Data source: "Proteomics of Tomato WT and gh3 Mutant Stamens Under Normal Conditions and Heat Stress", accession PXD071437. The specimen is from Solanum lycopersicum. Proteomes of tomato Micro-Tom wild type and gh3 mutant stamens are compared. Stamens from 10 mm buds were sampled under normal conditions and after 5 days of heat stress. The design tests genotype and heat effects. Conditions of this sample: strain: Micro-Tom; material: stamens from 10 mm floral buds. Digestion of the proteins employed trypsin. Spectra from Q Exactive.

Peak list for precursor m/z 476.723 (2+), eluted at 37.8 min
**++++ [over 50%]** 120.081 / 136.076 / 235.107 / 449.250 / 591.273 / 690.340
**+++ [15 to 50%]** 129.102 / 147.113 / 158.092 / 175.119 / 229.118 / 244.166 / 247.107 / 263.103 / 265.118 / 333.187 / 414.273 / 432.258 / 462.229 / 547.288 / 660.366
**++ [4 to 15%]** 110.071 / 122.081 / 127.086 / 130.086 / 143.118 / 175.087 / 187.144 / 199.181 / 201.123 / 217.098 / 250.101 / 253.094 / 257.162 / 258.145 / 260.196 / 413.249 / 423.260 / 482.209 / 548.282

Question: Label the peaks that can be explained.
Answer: 175.119: y1 +R; 333.187: y3 +AS; 462.229: y4 +E; 591.273: y5 +E; 690.340: y6 +V; 263.103: b2 +DF; 158.092: y1-NH3; 235.107: a2; 201.123: int. VE-CO; 229.118: int. VE; 120.081: immonium F

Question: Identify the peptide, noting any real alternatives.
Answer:
* DFVEEASR - very high

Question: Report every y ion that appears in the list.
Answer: y1, y3, y4, y5 and y6.

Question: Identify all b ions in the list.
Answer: b2.

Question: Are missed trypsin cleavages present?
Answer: It has none.

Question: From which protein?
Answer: TMPIT-like protein (LOC101253983, A0A3Q7GCA8), residues 19 to 26.